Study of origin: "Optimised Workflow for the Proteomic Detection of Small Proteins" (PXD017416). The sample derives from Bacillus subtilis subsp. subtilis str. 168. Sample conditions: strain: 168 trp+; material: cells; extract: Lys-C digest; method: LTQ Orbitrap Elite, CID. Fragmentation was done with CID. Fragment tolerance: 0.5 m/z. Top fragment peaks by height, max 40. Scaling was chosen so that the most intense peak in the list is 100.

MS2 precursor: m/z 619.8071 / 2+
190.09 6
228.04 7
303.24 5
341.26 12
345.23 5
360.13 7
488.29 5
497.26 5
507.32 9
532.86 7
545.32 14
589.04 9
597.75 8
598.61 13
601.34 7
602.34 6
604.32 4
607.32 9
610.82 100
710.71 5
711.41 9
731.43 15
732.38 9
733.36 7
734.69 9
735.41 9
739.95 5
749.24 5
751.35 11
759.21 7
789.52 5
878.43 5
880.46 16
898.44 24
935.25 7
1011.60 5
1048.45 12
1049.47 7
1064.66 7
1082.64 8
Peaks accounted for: y6+ 751.35, y7+ +F 898.44, y8+ +L 1011.60, y9+ +A 1082.64, b2+ +[+43.0058]-IA 228.04, b3+ +L 341.26, b4+ +F 488.29, y3-H2O+ 345.23, y7-H2O+ 880.46, y8-H2O++ 497.26, y9-H2O++ 532.86, a6+ 735.41, precursor-H2O++ 610.82
Proposed sequence: [+43.0058]-IALFC[+57.0215]DIDTK
Match confidence: about even
Other candidates: n/a